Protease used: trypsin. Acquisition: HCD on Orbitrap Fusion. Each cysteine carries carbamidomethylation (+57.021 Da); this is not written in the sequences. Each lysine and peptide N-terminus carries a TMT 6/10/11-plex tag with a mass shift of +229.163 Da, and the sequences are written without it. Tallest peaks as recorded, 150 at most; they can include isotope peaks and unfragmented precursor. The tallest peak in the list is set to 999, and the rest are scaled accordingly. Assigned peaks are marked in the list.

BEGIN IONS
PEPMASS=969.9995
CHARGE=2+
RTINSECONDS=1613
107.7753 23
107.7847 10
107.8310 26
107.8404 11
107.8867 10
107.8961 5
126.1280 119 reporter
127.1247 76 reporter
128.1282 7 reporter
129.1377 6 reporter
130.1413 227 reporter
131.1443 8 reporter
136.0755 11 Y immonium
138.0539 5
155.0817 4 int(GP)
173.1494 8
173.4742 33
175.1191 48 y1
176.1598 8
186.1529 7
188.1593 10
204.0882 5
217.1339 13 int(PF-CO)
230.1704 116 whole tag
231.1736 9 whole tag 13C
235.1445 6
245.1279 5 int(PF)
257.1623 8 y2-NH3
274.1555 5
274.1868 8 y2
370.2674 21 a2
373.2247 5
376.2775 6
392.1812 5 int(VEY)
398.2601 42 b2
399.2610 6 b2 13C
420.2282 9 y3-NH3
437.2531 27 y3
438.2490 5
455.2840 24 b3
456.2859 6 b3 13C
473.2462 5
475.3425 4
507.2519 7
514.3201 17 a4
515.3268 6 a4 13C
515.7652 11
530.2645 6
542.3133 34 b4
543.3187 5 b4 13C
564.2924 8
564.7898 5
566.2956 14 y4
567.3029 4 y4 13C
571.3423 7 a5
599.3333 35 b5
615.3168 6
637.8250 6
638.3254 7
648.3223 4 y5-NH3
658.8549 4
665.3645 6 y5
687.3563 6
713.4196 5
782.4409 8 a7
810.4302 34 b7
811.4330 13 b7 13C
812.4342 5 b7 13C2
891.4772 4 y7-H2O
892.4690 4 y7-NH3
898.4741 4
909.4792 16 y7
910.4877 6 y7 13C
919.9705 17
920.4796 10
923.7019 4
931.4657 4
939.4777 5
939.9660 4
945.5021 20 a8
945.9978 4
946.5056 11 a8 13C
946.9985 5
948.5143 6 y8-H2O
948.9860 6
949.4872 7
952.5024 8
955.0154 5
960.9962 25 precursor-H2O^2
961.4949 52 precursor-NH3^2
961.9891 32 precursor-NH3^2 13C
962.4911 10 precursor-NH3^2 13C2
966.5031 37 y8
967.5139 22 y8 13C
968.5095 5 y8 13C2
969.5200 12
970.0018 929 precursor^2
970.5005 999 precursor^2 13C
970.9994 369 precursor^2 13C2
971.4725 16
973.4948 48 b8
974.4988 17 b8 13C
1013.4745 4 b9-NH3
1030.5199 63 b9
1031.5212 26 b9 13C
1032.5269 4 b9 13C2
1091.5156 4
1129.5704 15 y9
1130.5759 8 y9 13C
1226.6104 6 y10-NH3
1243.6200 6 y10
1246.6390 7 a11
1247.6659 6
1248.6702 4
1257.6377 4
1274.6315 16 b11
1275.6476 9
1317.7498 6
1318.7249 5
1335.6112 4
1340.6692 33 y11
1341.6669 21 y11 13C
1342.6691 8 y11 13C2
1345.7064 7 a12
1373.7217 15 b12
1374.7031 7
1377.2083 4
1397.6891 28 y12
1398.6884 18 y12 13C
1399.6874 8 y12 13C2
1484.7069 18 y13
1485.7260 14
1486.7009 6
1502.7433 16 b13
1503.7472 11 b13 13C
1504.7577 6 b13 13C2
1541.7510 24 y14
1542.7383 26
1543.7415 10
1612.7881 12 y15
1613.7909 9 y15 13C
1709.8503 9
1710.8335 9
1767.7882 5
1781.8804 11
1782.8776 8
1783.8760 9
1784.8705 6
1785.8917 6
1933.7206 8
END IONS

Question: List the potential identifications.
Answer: PAGSGPNYGPFVEYVR
ID confidence: 99%

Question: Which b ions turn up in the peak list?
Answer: b2, b3, b4, b5, b7, b8, b9, b11, b12 and b13.

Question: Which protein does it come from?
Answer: Uncharacterized protein (CHLRE_02g077850v5, A0A2K3E0A7), residues 746 to 761.

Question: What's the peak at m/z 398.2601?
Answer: The peak at m/z 398.2601 is the ion b2, which here means the first 2 residues (PA), charge 1+.

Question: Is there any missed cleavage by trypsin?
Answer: No missed sites.